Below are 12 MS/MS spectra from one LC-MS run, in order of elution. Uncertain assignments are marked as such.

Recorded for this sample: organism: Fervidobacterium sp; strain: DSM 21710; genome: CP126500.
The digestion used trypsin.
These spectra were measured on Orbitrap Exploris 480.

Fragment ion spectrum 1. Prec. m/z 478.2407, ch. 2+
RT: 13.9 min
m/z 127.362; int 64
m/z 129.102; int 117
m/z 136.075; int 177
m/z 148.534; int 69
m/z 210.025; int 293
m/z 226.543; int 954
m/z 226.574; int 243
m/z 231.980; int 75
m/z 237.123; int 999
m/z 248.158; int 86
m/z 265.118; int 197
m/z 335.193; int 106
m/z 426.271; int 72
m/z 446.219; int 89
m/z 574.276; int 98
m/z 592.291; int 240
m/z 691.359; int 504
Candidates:
  TYVEQSTK | almost certain, 99%
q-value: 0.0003; Residues the ladder does not order: T1-Y2, E4-Q5, T7-K8
Peak identities: y2 +TK 248.158; y3 +S 335.193; y5 +EQ 592.291; y6 +V 691.359; b2 +TY 265.118; y1-H2O 129.102; y4-NH3 446.219; y5-H2O 574.276; a2 237.123; immonium Y 136.075

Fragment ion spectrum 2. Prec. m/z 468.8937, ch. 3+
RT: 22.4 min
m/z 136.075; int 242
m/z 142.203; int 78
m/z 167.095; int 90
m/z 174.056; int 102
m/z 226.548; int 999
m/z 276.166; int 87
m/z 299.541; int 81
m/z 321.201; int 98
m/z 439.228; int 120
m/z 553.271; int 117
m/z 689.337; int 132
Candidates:
  RAPYSNYNYTR | highly likely, 90%
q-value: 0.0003; Residues the ladder does not order: R1-N6, T10-R11
Peak identities: y2 +TR 276.166; y3 +Y 439.228; y4 +N 553.271; b6 689.337; immonium Y 136.075

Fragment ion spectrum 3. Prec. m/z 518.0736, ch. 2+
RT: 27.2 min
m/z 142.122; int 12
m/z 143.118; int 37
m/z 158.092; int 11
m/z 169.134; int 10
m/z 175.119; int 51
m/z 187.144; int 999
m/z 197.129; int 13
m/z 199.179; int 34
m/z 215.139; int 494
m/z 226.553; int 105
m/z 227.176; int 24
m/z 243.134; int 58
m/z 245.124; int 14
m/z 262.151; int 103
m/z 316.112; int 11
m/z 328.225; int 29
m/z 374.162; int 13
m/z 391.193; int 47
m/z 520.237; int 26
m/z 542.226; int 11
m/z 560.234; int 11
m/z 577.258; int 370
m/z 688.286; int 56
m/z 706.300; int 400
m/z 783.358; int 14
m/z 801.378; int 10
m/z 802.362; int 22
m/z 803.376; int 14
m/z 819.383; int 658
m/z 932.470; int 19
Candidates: not identified
Seems to contain ions of: TLLEGEESR, charge 2, m/z 517.26; its peaks: y1 175.119; b2 215.139; y2 262.151; b3 328.225; y3 391.193; y4 520.237; y5 577.258; y6 706.300; y7 819.383; y8 932.470

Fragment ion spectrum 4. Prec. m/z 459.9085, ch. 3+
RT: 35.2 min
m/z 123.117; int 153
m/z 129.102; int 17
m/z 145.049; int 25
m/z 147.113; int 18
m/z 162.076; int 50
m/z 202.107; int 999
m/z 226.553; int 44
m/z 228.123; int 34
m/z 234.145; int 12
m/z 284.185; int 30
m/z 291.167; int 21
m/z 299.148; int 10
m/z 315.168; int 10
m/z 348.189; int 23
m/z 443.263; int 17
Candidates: unidentified

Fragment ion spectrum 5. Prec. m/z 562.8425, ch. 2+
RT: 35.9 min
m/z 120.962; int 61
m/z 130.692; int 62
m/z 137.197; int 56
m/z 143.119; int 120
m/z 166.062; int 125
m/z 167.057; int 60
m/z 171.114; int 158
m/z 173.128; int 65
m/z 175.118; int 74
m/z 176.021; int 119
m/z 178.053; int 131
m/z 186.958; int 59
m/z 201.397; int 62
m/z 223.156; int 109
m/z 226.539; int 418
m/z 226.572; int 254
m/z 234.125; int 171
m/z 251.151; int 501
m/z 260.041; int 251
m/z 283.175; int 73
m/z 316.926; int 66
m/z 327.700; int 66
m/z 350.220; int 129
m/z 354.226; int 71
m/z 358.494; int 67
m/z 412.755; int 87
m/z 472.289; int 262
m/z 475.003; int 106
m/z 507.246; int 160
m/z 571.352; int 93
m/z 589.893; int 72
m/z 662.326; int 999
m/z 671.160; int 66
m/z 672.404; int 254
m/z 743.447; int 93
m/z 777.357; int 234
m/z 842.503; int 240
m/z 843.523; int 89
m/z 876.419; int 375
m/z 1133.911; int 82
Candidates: unidentified

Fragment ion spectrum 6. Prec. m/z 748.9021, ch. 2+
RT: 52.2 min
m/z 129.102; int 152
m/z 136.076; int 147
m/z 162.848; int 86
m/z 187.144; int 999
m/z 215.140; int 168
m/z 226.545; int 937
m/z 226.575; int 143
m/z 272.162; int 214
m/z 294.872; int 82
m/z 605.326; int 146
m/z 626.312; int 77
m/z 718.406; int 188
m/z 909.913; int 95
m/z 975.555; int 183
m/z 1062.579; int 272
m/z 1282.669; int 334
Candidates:
  TIGYSGSILATQSAK | highly likely, 90%
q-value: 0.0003; Residues the ladder does not order: T1-I2, G6-I8, A10-K15
Peak identities: y6 605.326; y7 +L 718.406; y10 +GSI 975.555; y11 +S 1062.579; y13 +GY 1282.669; b2 +TI 215.140; b3 +G 272.162; y1-H2O 129.102; a2 187.144; immonium Y 136.076

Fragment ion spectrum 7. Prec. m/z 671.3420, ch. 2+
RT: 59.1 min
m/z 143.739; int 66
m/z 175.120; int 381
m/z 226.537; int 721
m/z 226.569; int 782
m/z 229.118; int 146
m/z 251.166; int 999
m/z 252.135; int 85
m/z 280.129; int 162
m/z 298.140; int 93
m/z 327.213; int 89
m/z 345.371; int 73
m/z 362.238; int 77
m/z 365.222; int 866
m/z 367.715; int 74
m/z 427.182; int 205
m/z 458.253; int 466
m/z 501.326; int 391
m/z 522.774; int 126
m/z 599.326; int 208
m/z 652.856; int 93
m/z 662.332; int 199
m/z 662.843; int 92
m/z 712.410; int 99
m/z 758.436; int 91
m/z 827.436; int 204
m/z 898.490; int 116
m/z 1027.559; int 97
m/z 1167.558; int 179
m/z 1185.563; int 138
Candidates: no reliable match

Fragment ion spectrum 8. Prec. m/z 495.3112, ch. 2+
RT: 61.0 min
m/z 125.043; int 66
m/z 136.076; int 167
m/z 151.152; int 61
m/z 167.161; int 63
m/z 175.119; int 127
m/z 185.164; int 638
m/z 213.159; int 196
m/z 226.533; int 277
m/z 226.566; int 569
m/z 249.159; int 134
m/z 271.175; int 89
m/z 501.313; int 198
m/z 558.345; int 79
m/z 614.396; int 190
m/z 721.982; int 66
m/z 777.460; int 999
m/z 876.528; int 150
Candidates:
  IVYINVIR | almost certain, 99%
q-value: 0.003; Residues the ladder does not order: N5-I7
Peak identities: y1 +R 175.119; y4 +NVI 501.313; y5 +I 614.396; y6 +Y 777.460; y7 +V 876.528; b2 +IV 213.159; y2-NH3 271.175; a2 185.164; immonium Y 136.076

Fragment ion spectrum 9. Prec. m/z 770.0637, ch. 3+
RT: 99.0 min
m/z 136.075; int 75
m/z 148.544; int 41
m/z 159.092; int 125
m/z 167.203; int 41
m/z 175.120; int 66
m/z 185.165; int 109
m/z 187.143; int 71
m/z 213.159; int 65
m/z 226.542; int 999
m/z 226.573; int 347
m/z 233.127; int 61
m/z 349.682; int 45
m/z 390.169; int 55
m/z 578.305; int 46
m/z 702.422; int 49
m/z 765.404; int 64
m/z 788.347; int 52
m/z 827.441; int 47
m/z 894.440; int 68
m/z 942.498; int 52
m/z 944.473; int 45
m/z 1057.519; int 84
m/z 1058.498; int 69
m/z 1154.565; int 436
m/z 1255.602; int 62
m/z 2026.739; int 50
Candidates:
  LVWADQLNITPYEYWLQR | highly likely, 90%
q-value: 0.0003; Residues the ladder does not order: L1-V2, W3-I9, Y14-Q17
Peak identities: y1 +R 175.120; y5 765.404; y6 +E 894.440; y7 +Y 1057.519; y8 +P 1154.565; y9 +T 1255.602; b2 +LV 213.159; a2 185.165; int. PYE 390.169; immonium Y 136.075; immonium W 159.092

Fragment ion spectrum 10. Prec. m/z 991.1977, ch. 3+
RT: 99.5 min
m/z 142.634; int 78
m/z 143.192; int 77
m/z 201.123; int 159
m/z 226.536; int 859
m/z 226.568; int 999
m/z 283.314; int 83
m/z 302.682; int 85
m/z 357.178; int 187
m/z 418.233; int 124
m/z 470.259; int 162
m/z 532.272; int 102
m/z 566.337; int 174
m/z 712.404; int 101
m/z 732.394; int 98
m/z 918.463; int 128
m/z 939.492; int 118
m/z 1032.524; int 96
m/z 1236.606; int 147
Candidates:
  DIQIIENIPTLSVTVVGFNWSINPSSK | highly likely, 90%
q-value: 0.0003; Residues the ladder does not order: D1-Q3, I5-V16, G17-F18, S21-I22, P24-K27
Peak identities: y4 418.233; y5 +N 532.272; y7 +SI 732.394; y8 +W 918.463; y9 +N 1032.524; y11 +GF 1236.606; b3 +DIQ 357.178; b4 +I 470.259; a2 201.123

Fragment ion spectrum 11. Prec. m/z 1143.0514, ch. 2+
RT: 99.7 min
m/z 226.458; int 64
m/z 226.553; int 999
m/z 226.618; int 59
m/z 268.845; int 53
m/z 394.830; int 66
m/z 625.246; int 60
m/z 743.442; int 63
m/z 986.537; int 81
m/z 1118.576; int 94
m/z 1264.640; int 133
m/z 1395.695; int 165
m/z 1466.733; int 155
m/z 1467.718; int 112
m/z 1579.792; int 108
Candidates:
  ETSSSDVIAMFMGWGGVLIER | highly likely, 90%
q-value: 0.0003; Residues the ladder does not order: E1-V7, F11-M12, G13-W14, G15-R21
Peak identities: y7 743.442; y9 +GW 986.537; y11 +FM 1264.640; y12 +M 1395.695; y13 +A 1466.733; y14 +I 1579.792

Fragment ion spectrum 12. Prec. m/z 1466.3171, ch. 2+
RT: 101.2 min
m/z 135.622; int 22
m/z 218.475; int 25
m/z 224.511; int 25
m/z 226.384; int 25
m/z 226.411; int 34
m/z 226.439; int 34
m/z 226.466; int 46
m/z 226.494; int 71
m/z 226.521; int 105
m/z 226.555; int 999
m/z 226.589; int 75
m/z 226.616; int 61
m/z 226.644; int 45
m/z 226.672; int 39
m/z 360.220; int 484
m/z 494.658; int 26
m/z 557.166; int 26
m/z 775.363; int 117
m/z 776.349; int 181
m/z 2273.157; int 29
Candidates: no confident match